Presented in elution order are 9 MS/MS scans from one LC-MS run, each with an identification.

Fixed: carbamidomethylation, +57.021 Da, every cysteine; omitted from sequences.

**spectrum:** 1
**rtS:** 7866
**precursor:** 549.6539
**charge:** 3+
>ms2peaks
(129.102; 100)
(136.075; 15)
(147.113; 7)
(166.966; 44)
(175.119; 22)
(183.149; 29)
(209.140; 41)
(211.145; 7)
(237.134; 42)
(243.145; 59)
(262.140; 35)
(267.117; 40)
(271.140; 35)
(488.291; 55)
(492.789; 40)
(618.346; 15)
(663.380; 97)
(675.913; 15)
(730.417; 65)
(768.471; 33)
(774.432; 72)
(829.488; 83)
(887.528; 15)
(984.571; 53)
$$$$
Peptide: HVIEALPLGVIKDDK
Certainty: confident, 99%
Runners-up: n/a
Modifications: none
Precursor error: -0.3 ppm
Cleavages seen: 7 of 14
Source protein: Helicase HerA central domain-containing protein (PP_4448, Q88EL4)
Protein's organism: Pseudomonas putida
Interpreted peaks:
147.11	y1
262.14	y2
618.35	y5
774.43	y7
887.53	y8
984.57	y9
492.79	y9 2+
237.13	b2
663.38	b6
129.10	y1-H2O
209.14	a2
183.15	LP-CO internal
211.15	LP internal
Probably co-isolated: GGGVVLEPIMK, charge 2, m/z 550.31; its peaks: b4 271.14, y4 488.29, y6 730.42, y7 829.49

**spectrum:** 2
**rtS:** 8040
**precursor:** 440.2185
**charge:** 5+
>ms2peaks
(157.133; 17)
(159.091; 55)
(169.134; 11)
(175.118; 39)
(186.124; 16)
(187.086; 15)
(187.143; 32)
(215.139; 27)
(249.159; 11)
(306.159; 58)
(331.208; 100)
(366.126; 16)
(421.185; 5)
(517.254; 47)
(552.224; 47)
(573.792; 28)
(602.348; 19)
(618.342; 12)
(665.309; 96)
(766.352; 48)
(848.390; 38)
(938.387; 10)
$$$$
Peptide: NTDHLNADGIIGKDDTWGVR
Certainty: fairly confident, 90%
Runners-up: n/a
Modifications: none
Precursor error: +0.1 ppm
Cleavages seen: 8 of 19
Source protein: Outer membrane protein H1 (oprH, Q88NM2)
Protein's organism: Pseudomonas putida
Interpreted peaks:
175.12	y1
331.21	y3
618.34	y5
848.39	y7
517.25	y9 2+
573.79	y10 2+
766.35	b7
938.39	b9
186.12	GK internal
159.09	Imm-W

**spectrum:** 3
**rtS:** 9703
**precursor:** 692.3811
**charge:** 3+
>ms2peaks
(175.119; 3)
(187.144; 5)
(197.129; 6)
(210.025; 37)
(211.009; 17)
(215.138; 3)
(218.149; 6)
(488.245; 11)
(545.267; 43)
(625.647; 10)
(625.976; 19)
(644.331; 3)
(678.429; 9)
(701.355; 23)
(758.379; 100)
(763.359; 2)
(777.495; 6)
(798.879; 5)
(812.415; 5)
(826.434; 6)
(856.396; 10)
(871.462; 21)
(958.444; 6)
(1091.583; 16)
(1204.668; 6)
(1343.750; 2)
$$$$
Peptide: LTAGFNKPVYLLGGVGPSER
Certainty: confident, 99%
Runners-up: n/a
Modifications: none
Precursor error: +0.2 ppm
Cleavages seen: 9 of 19
Source protein: 8-oxo-dGTP diphosphatase (PP_1348, Q88N67)
Protein's organism: Pseudomonas putida
Interpreted peaks:
175.12	y1
488.25	y4
545.27	y5
644.33	y6
701.36	y7
758.38	y8
871.46	y9
215.14	b2
1091.58	b10
1204.67	b11
197.13	b2-H2O
187.14	a2

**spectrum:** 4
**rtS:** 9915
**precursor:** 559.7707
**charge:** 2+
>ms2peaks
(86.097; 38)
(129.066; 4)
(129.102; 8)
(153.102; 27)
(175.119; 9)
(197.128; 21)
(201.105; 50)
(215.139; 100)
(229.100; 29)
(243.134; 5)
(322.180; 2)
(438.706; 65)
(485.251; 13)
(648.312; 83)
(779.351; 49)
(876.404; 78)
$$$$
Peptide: EIPMYYFR
Certainty: confident, 99%
Runners-up: n/a
Modifications: none
Precursor error: +0.2 ppm
Cleavages seen: 5 of 7
Source protein: Leucine--tRNA ligase (leuS, Q88DN1)
Protein's organism: Pseudomonas putida
Interpreted peaks:
175.12	y1
485.25	y3
648.31	y4
779.35	y5
876.40	y6
438.71	y6 2+
243.13	b2
322.18	b3-H2O
215.14	a2
201.11	PM-CO internal
229.10	PM internal
86.10	Imm-L/I

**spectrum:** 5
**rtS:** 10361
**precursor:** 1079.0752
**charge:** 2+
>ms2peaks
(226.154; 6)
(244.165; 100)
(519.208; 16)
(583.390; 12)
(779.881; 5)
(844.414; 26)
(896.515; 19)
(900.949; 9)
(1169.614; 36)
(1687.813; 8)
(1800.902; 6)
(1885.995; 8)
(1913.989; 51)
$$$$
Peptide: RLVITPTDGSEPYEELIPK
Certainty: fairly confident, 90%
Runners-up: n/a
Modifications: none
Precursor error: -0.3 ppm
Cleavages seen: 7 of 18
Source protein: DNA-directed RNA polymerase subunit beta' (rpoC, Q88QP1)
Protein's organism: Pseudomonas putida
Interpreted peaks:
244.17	y2
583.39	b5
896.52	b8
1169.61	b11
779.88	b14 2+
1687.81	b15
844.41	b15 2+
1800.90	b16
900.95	b16 2+
1913.99	b17
226.15	y2-H2O
1886.00	a17
519.21	EPYE internal

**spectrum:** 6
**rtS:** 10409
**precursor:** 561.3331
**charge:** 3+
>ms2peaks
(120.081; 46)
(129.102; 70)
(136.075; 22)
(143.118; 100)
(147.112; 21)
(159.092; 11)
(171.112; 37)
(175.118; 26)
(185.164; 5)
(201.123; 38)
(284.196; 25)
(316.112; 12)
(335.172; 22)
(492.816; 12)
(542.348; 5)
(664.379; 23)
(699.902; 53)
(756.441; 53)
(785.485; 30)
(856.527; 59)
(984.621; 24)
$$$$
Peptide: GILADEVKAGDIVIIR
Certainty: confident, 99%
Runners-up: n/a
Modifications: none
Precursor error: +0.0 ppm
Cleavages seen: 8 of 15
Source protein: Dihydroxy-acid dehydratase (ilvD, Q88CQ2)
Protein's organism: Pseudomonas putida
Interpreted peaks:
175.12	y1
785.49	y7
856.53	y8
984.62	y9
492.82	y9 2+
542.35	y10 2+
664.38	y12 2+
699.90	y13 2+
756.44	y14 2+
171.11	b2
284.20	b3
143.12	a2
316.11	ADE internal

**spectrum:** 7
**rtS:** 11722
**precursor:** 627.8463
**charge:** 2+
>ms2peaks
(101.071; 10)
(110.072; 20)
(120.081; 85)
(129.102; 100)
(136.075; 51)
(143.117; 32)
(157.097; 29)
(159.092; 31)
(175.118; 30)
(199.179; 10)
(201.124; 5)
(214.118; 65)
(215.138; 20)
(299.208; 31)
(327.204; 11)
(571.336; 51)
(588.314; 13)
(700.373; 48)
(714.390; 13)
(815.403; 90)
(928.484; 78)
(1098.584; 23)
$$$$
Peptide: GVGLLDEPLWR
Certainty: confident, 99%
Runners-up: n/a
Modifications: none
Precursor error: +1.0 ppm
Cleavages seen: 7 of 10
Source protein: ATPase AAA-type core domain-containing protein (PP_2525, Q88JX2)
Protein's organism: Pseudomonas putida
Interpreted peaks:
175.12	y1
571.34	y4
700.37	y5
815.40	y6
928.48	y7
1098.58	y9
157.10	b2
214.12	b3
327.20	b4
129.10	a2
299.21	a4
159.09	Imm-W

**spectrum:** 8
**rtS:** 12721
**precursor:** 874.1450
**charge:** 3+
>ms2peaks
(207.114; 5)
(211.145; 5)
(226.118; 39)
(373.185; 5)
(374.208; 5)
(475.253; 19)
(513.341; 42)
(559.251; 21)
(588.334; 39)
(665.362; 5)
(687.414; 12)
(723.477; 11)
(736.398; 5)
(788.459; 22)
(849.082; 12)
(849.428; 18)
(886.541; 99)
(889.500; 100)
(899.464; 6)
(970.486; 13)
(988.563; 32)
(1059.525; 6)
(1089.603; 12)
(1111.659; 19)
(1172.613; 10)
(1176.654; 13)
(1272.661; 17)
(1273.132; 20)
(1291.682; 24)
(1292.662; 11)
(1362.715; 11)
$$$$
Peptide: KVTLAPLYPQFADSTVTTVIEQAK
Certainty: confident, 99%
Runners-up: n/a
Modifications: none
Precursor error: -1.1 ppm
Cleavages seen: 14 of 23
Source protein: Ferrochelatase (hemH, Q88PV4)
Protein's organism: Pseudomonas putida
Interpreted peaks:
475.25	y4
588.33	y5
687.41	y6
788.46	y7
889.50	y8
988.56	y9
1089.60	y10
1176.65	y11
1291.68	y12
1362.72	y13
513.34	b5
723.48	b7
886.54	b8
1111.66	b10
211.15	b2-NH3
226.12	PQ internal
373.19	PQF internal
374.21	PLY internal
559.25	PQFAD internal

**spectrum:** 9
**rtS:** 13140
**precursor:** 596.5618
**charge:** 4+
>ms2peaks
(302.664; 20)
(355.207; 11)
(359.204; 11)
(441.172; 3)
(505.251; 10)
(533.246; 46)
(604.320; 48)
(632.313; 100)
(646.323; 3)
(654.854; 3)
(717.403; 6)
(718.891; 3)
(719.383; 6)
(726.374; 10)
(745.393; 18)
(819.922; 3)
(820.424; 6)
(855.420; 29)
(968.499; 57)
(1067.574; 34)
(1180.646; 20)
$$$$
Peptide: GRDGFVLSDGAGALVLEELEHAK
Certainty: confident, 99%
Runners-up: n/a
Modifications: none
Precursor error: +0.1 ppm
Cleavages seen: 11 of 22
Source protein: 3-oxoacyl-[acyl-carrier-protein] synthase 2 (fabF, Q88LL4)
Protein's organism: Pseudomonas putida
Interpreted peaks:
355.21	y3
726.37	y6
855.42	y7
968.50	y8
1067.57	y9
1180.65	y10
654.85	y12 2+
718.89	y14 2+
819.92	y16 2+
533.25	b5
632.31	b6
745.39	b7
820.42	b17-H2O 2+
505.25	a5
604.32	a6
717.40	a7

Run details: The sample was taken from Pseudomonas putida KT2440. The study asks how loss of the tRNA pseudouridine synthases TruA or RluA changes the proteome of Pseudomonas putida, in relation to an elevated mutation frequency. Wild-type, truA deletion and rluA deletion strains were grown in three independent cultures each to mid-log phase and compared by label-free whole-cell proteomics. Sample conditions: strain: PaW85 (KT2440 isogenic); material: whole cells; genotype: wild type; medium: M9 glucose + casamino acids; time: mid-log phase. The proteins had been digested by trypsin. MS used: LTQ Orbitrap XL.